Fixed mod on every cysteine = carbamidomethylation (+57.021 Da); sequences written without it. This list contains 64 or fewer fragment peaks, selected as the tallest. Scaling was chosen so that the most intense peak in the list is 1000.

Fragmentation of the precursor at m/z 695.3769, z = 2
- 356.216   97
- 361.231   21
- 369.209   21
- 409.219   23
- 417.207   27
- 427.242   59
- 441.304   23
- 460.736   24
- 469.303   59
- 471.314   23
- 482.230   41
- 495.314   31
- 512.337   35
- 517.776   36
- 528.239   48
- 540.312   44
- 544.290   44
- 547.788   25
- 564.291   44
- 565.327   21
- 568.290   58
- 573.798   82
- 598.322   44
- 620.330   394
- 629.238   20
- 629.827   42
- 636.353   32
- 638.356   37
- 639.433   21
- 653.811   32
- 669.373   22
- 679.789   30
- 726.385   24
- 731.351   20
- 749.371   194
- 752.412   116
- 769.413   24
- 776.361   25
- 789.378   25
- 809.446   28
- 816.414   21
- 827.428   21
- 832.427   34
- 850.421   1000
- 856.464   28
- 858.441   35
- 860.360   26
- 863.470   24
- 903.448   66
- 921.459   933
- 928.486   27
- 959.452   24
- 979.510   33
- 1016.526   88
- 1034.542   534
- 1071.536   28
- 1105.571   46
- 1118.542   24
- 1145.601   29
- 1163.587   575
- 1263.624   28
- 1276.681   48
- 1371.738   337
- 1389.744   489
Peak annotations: 620.330 y6, 749.371 y7, 850.421 y8, 921.459 y9, 1034.542 y10, 517.776 y10++, 1163.587 y11, 1276.681 y12, 356.216 b3, 469.303 b4, 928.486 b9, 731.351 y7-H2O, 417.207 y8-NH3++, 903.448 y9-H2O, 1016.526 y10-H2O, 629.827 y12-H2O++, 752.412 b7-H2O, 809.446 b8-H2O, 441.304 a4, 1389.744 p
Ranking:
- LLELATEGTTVSR (confident)
Modifications: none
Chemical formula: C59H104N16O22
Error: -8.5 ppm
Share of listed intensity explained: 74%
Cleavages seen: 8 of 12
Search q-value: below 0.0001
From protein: Homoserine kinase (PDIGIT_LOCUS7886, A0A9W4UHJ0)
Protein positions: 338-350
Residues the ladder does not order: G8-T9, T10-R13

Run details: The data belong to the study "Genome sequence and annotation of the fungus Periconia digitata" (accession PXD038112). The origin of the sample is Periconia digitata. Sample details: strain: Y3 (CNCM I-4278); material: mycelium. Digestion of the proteins employed trypsin. Instrument of acquisition: timsTOF Pro.